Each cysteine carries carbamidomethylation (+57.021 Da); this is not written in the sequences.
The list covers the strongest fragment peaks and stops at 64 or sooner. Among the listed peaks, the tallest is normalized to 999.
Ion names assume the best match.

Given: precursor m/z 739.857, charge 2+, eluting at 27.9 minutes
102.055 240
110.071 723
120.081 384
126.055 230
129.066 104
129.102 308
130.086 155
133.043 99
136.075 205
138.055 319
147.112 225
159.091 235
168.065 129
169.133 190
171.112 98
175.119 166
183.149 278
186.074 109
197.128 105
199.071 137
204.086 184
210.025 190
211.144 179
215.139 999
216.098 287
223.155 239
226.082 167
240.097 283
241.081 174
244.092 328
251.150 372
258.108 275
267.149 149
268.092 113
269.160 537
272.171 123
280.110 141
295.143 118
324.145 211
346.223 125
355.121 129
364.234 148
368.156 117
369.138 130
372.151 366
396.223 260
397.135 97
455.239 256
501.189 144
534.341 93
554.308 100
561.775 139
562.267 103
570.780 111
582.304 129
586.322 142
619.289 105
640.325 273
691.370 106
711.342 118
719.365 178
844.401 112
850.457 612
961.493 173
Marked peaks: [(269.160, "y(2) +HL"), (455.239, "y(3) +W"), (640.325, "y(5) +GQ"), (850.457, "y(7) +PL"), (244.092, "b(2) +NE"), (372.151, "b(3) +Q"), (501.189, "b(4) +E"), (251.150, "y(2)-H2O"), (961.493, "y(8)-NH3"), (226.082, "b(2)-H2O"), (355.121, "b(3)-NH3"), (216.098, "a(2)"), (396.223, "internal-QPLG"), (582.304, "internal-PLGQW"), (719.365, "internal-PLGQWH"), (102.055, "imm(E)"), (110.071, "imm(H)"), (159.091, "imm(W)")]
Peptide candidates:
* NEQEQPLGQWHL (99%)
Modified residues: none | Explained intensity: 39% | Backbone bonds with an ion: 7 of 11 | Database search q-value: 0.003 | From protein: Sulfhydryl oxidase 1 (QSOX1, O00391) | Residues: 631-642 | Species: Homo sapiens | Termini: one end was not made by the enzyme | Order not shown by the fragments: N1-E2, P6-L7, G8-Q9, H11-L12

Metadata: The biological material was derived from Homo sapiens. Digestion enzyme: trypsin. Acquisition details: instrument Q Exactive, fragmentation HCD.